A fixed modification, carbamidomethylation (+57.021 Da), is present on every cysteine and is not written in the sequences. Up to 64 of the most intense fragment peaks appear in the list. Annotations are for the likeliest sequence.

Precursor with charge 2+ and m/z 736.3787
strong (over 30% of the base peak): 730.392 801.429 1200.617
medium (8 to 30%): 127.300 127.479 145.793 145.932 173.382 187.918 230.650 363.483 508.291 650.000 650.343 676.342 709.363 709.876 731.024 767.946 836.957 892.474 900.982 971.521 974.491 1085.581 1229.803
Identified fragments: 650.343 (y14²⁺), 730.392 (y7), 801.429 (y8), 1085.581 (y12), 1200.617 (y13)
Shortlist:
  ATVDGGGIAGQADAIR - probable
PTMs: none
Chemical formula: C60H102N20O23
Precursor mass error: +0.1 ppm
Share of listed intensity explained: 35%
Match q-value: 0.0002
Source protein: Small ribosomal subunit protein uS9 (rpsI, A0A0D8FYR6)
Location: 65-80
Observed mass: 1470.743 Da
Peptide ends: one end was not made by the enzyme

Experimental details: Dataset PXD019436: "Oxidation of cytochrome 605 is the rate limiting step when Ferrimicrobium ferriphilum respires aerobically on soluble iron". Sample: Ferrimicrobium acidiphilum DSM 19497. The sample: strain: DSM 19497; material: cells. Digestion of the proteins employed trypsin. Run on Orbitrap Fusion, fragmented with HCD.